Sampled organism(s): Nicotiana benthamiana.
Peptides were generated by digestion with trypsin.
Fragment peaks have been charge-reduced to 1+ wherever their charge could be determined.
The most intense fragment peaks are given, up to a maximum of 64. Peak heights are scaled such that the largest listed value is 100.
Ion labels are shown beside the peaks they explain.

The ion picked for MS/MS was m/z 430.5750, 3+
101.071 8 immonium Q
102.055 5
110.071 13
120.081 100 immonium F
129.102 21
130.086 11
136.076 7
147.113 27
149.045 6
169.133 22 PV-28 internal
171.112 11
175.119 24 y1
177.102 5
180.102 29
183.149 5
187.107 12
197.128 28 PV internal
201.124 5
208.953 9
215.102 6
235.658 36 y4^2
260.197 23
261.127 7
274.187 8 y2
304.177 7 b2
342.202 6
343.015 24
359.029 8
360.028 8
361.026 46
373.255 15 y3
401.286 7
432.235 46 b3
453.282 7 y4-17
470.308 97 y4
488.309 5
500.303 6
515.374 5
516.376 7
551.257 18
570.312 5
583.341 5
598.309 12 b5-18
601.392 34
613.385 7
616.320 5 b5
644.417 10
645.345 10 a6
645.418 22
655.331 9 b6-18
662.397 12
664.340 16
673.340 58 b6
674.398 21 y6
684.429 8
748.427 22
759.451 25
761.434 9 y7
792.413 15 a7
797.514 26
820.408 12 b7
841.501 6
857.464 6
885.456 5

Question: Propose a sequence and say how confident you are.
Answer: RFQPSGFPVVR
ID confidence: confident
Other contenders: none